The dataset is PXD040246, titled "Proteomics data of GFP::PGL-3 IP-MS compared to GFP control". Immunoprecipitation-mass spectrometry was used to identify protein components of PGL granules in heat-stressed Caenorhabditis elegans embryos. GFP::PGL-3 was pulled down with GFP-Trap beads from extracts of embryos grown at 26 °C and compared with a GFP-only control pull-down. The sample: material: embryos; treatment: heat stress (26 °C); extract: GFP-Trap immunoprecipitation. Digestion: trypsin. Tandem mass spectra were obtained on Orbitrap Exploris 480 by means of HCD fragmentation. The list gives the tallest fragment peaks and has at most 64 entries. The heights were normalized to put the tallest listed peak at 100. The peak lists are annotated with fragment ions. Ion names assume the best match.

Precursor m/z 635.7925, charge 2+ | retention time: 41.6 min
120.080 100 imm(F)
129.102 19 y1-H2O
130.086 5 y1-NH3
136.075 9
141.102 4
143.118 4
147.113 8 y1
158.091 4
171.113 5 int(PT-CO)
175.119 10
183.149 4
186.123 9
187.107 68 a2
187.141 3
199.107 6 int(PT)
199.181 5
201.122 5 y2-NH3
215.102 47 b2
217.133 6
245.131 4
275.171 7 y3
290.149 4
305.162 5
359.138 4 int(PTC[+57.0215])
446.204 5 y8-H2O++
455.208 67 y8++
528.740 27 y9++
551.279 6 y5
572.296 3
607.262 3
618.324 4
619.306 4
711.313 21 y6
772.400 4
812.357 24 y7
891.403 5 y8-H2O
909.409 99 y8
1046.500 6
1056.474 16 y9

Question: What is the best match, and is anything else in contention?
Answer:
* DVFPTC[+57.0215]FEGAK (confidence 99%)

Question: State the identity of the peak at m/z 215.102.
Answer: What appears at m/z 215.102 is b2, namely the first 2 residues (DV), charge 1+.

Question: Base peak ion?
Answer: m/z 120.080 represents imm(F), namely the immonium ion of phenylalanine.

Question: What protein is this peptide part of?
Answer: Mitochondrial import receptor subunit TOM40 homolog (tomm-40, Q18090), residues 30 to 40.

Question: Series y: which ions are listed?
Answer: y1, y3, y5, y6, y7, y8 and y9.